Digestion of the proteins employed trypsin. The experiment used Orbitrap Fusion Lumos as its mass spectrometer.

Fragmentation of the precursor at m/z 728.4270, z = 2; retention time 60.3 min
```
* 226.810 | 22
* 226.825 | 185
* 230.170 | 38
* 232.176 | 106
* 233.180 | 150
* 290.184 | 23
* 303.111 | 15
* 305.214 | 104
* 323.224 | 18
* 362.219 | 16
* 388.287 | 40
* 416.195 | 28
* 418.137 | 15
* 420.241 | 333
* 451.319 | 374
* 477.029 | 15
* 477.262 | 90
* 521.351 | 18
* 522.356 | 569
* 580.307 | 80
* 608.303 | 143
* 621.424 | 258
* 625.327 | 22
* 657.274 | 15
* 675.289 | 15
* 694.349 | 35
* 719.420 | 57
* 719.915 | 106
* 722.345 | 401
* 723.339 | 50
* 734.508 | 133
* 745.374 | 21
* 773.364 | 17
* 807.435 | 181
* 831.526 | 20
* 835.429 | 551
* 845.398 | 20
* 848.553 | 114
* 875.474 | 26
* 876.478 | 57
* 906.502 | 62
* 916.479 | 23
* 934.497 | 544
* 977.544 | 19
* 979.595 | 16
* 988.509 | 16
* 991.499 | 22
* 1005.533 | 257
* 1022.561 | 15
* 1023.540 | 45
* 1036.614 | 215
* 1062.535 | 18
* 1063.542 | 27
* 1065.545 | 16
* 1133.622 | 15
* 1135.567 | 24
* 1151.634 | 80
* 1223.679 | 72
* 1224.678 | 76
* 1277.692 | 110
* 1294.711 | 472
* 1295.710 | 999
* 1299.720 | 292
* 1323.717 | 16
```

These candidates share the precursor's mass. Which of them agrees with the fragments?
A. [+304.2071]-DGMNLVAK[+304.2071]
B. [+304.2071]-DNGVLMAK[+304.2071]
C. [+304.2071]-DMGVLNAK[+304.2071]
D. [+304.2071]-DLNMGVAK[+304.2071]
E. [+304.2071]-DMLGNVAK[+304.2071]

Final answer: A, [+304.2071]-DGMNLVAK[+304.2071]. Matched b and y ions: 14 for A, 6 for B, 8 for C, 8 for D and 8 for E.

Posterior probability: 0.99
Identified fragments: y2 522.356, b5 835.429, b6 934.497, b4 722.345, y1 451.319, b1 420.241, y3 621.424, b7 1005.533, y7 1036.614, a5 807.435, b3 608.303, y4 734.508, y5 848.553, precursor-NH3++ 719.915, intact tag 305.214, b2 477.262, a3 580.307, a6 906.502, precursor-H2O++ 719.420, a4 694.349, int(GMNL) 416.195, b6-H2O 916.479, y5-NH3 831.526, a7 977.544, y6 979.595, b7-NH3 988.509, int(GMN) 303.111